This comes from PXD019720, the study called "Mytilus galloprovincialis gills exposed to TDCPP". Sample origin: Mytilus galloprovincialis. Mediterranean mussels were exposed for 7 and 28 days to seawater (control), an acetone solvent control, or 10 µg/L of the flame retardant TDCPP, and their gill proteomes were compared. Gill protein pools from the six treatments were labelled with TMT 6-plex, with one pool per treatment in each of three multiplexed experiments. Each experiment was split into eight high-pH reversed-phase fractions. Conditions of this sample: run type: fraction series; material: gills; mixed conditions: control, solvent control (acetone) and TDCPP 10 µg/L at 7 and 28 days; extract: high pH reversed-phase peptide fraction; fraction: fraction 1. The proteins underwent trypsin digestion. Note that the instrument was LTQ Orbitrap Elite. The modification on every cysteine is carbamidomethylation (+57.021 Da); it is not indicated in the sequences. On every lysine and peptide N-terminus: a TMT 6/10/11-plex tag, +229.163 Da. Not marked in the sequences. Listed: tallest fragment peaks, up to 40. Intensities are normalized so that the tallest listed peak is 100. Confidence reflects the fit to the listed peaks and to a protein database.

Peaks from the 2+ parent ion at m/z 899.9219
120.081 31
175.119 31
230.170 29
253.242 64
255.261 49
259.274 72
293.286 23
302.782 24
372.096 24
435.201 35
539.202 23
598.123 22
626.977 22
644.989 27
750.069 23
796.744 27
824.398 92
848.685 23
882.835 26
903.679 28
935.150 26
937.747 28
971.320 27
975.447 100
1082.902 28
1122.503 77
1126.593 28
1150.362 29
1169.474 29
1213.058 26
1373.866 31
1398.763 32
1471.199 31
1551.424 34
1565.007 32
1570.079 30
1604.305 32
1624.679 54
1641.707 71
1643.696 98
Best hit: GTELDDDFIEMER
Reliability: fairly high
Elemental formula: C73[13C]4H120N17[15N]O29S; Mass error: -0.1 ppm; Explained intensity: 28%; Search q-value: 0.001; Protein: Endophilin-A (MGAL_10B082598, A0A8B6HC05); Observed mass: 1797.829 Da; Order not shown by the fragments: G1-L4, I9-E10, M11-E12
Marked peaks: Imm-F (120.081), y1 (175.119), whole tag (230.170), y3 (435.201), y6 (824.398), b7 (975.447), b8 (1122.503), y9 (1169.474)